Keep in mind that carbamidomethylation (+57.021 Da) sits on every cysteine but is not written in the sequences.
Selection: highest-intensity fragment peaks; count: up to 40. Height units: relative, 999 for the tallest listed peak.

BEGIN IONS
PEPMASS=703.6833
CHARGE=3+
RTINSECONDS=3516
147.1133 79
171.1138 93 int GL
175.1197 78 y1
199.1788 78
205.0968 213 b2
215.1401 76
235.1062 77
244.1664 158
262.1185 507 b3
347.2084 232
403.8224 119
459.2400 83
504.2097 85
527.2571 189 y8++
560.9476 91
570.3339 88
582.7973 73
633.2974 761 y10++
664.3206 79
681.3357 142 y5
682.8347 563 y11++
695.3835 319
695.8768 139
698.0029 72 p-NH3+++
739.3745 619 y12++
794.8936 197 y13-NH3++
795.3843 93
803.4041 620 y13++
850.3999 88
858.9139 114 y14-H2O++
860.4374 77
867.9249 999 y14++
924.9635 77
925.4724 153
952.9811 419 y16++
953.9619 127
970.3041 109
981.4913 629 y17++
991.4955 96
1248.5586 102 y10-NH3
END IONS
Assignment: FGGLEQIVPDRTDNQYTR
Match confidence: 99%
Modifications: none; Formula: C91H141N27O31; Calculated monoisotopic mass: 2108.0287 Da; Mass error: -0.3 ppm; Backbone bonds with an ion: 11 of 17; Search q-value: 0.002; From protein: Meiotic activator RIM4 (RIM4, P38741); Location: 196-213; Taxon: Saccharomyces cerevisiae; Observed mass: 2108.028 Da; Residues the ladder does not order: P9-D10, R11-D13, N14-T17

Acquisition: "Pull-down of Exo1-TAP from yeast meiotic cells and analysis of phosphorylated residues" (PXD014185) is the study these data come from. Sample from Saccharomyces cerevisiae. Experimental condition: strain: VBD2070; material: meiotic cells; genotype: ndt80 deletion, Exo1-TAP, inducible CDC5; treatment: CDC5 induction; time: 8 h 15 min in meiosis (1 h 15 min after CDC5 induction); medium: sporulation medium; extract: Exo1-TAP pull-down, excised gel band. The digest was prepared with trypsin. Spectra were recorded on Q Exactive HF-X using HCD fragmentation.